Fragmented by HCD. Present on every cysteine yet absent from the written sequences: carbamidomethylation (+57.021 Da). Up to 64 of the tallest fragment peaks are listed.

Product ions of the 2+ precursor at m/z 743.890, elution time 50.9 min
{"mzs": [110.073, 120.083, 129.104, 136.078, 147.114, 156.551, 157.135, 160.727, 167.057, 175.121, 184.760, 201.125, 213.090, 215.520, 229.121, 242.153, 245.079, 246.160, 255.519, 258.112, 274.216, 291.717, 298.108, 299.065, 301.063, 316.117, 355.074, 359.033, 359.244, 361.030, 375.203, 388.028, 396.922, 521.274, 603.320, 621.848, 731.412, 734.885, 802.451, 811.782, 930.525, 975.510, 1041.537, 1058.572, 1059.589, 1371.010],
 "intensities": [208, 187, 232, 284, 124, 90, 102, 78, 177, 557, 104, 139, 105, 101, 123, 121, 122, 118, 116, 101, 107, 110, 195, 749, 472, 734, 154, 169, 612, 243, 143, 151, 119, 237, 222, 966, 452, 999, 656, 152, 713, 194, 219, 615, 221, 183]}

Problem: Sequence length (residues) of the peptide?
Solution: 13 amino acid residues.

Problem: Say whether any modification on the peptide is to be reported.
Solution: Yes, this peptide carries deamidation on Q9.

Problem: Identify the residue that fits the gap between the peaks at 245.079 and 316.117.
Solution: Gap 71.038: alanine (A), residue mass 71.037.

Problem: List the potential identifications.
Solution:
1. EDALQKAKQ(deam)DLAR, near certain

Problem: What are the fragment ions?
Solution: y1 (175.121); y2 (246.160); y3 (359.244); y5 (603.320); y6 (731.412); y7 (802.451); b2 (245.079); b3 (316.117); b3-H2O (298.108); internal DL-CO (201.125); internal DL (229.121); internal LQ (242.153)

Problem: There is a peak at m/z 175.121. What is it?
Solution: m/z 175.121 is assigned as y1, that is, the last residue (R), charge 1+.

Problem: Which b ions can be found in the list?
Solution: b2 and b3.